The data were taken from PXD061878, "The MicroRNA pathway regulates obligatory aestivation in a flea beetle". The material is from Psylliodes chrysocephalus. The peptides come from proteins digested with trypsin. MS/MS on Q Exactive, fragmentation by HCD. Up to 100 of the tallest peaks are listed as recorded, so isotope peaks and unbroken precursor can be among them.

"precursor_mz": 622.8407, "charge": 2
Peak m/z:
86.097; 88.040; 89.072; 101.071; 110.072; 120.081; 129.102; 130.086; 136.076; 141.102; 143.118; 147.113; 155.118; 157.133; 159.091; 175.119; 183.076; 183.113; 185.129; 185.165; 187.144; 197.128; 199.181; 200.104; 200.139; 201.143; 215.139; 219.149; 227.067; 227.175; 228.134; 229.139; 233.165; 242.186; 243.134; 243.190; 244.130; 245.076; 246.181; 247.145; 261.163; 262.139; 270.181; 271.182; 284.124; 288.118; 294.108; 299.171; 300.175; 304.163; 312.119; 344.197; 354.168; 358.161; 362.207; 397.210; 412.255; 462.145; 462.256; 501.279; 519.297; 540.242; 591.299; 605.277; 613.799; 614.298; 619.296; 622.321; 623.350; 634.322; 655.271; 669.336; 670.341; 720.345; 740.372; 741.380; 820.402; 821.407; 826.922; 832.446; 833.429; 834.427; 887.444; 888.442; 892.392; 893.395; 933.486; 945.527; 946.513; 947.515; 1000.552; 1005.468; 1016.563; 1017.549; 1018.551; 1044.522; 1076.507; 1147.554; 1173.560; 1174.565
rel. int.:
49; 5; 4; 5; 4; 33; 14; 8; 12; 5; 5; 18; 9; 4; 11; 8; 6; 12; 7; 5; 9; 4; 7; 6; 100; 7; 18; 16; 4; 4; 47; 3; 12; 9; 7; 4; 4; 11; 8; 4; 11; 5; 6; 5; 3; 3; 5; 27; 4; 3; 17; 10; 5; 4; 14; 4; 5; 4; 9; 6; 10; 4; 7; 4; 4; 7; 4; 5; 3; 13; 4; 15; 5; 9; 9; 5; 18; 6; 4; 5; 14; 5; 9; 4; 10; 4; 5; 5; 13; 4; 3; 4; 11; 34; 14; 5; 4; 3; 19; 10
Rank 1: NIALLQ[Deamidated]ESLDK (99%)
Molecular formula: C54H93N13O20
Calculated mass: 1243.6660 Da
Error: +0.7 ppm
Backbone bonds with an ion: 8 of 10
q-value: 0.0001
From protein: Paramyosin (PSYICH_LOCUS13448, A0A9P0GES1)
Organism: Psylliodes chrysocephalus
Measured neutral mass: 1243.667 Da
Residues whose order the peaks leave open: N1-I2, S8-L9
Fragment ions: immonium L/I = 86.097 | immonium D = 88.040 | y1-H2O = 129.102 | y1-NH3 = 130.086 | y1 = 147.113 | a2 = 200.139 | a2 13C = 201.143 | b2 = 228.134 | b2 13C = 229.139 | y2-H2O = 244.130 | y2 = 262.139 | b3 = 299.171 | b3 13C = 300.175 | b4 = 412.255 | y4 = 462.256 | y5 = 591.299 | y6 = 720.345 | y7 = 833.429 | y7 13C = 834.427 | y8 = 946.513 | y8 13C = 947.515 | y9 = 1017.549 | y9 13C = 1018.551